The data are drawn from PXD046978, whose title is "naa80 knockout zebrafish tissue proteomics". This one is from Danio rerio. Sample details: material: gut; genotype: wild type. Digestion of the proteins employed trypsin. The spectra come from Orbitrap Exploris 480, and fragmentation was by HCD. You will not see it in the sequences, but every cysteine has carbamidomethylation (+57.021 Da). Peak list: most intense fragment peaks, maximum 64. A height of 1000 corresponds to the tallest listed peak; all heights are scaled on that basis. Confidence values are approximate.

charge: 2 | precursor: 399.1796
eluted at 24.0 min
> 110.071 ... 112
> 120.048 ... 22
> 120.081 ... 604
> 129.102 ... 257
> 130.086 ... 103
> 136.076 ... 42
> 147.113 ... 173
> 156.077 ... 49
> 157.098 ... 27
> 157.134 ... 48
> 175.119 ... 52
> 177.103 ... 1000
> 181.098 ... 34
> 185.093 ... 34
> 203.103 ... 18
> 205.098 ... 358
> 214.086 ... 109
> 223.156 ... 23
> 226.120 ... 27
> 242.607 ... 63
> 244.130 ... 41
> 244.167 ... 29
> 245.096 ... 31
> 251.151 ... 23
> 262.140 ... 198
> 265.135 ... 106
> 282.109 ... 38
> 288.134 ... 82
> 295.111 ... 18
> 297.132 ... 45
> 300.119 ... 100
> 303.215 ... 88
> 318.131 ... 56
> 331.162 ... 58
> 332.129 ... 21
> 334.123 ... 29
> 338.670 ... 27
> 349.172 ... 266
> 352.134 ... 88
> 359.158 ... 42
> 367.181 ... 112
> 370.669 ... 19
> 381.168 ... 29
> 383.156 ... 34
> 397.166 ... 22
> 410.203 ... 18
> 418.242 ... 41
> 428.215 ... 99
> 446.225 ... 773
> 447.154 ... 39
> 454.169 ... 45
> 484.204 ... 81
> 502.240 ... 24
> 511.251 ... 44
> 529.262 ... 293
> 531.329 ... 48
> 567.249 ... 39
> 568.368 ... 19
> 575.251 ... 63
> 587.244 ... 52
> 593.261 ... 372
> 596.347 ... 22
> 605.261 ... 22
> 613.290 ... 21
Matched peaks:
y1	147.113
y2	262.140
y3	349.172
y4	446.225
y5	593.261
y5^2	297.132
y6^2	370.669
b2	205.098
b3	352.134
y1-H2O	129.102
y1-NH3	130.086
y2-H2O	244.130
y3-H2O	331.162
y4-H2O	428.215
y5-CH4SO	529.262
y5-H2O	575.251
y5-CH4SO^2	265.135
y6-CH4SO^2	338.670
b3-CH4SO	288.134
b3-H2O	334.123
b6-CH4SO	587.244
a2	177.103
parent-CH4SO^2	367.181
PS-CO internal	157.098
PS internal	185.093
M(ox)P internal	245.096
PSD-H2O internal	282.109
FM(ox) internal	295.111
PSD internal	300.119
M(ox)PS internal	332.129
M(ox)PSD internal	447.154
immonium F	120.081
Peptide: GFM(ox)PSDK [0.99]
Modified residues: oxidation on M3
Elemental formula: C34H52N8O12S
Theoretical neutral mass: 796.3425 Da
Bond coverage: 6 of 6
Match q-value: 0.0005
Neutral mass: 796.345 Da
Order not shown by the fragments: none